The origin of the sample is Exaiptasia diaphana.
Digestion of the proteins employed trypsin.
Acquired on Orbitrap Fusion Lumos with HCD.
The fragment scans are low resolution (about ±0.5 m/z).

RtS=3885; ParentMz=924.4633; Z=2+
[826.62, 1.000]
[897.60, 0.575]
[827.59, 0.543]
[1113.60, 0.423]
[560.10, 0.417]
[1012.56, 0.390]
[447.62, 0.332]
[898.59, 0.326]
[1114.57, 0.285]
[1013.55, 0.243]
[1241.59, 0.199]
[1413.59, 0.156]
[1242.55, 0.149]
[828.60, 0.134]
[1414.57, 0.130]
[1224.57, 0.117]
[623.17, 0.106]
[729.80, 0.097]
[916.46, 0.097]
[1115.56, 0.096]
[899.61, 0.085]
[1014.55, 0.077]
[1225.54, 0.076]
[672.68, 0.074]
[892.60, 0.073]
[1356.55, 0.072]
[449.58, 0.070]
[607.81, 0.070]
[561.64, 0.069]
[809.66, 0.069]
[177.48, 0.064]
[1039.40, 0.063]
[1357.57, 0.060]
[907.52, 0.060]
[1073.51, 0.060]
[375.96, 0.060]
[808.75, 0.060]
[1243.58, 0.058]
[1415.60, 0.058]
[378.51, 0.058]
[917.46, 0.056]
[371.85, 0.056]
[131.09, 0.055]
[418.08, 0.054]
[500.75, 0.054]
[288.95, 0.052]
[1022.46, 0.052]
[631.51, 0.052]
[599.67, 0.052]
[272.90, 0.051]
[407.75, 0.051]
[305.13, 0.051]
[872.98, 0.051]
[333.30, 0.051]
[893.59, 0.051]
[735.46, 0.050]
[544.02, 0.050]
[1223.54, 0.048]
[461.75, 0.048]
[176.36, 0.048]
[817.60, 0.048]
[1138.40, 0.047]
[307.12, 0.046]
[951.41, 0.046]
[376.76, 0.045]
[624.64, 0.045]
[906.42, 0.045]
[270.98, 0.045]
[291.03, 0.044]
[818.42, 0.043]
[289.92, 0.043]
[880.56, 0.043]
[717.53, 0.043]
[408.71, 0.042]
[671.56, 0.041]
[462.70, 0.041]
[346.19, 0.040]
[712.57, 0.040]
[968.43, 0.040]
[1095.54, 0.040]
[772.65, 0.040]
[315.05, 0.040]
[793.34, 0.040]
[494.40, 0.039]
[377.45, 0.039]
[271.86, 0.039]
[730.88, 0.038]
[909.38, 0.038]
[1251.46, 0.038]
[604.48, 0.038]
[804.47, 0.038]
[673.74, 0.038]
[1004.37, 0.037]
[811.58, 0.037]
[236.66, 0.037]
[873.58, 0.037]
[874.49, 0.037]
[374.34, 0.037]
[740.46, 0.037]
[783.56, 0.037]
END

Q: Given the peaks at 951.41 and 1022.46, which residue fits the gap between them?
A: Taking the difference yields 71.05, in agreement with alanine (A), residue mass 71.04.

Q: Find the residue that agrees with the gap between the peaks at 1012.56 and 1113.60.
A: Difference 101.04, in line with threonine (T) (residue mass 101.05).

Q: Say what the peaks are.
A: 729.80: y_7+ | 826.62: y_8+ +P | 897.60: y_9+ +A | 1012.56: y_10+ +D | 1113.60: y_11+ +T | 1241.59: y_12+ +Q | 1413.59: y_14+ +GD | 735.46: b_7+ | 951.41: b_9+ +TD | 1022.46: b_10+ +A | 880.56: y_9-NH3+ | 1095.54: y_11-H2O+ | 1224.57: y_12-NH3+ | 1004.37: b_10-H2O+ | 730.88: y_7+ 13C | 827.59: y_8+ 13C | 898.59: y_9+ 13C | 1013.55: y_10+ 13C | 1114.57: y_11+ 13C | 1225.54: y_12-NH3+ 13C | 1242.55: y_12+ 13C | 1414.57: y_14+ 13C

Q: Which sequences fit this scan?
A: LSSM[+15.9949]GDQTDAPGIIASLR [confident]

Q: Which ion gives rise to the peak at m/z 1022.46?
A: m/z 1022.46 = b_10+; the first 10 residues (LSSMGDQTDA), charge 1+.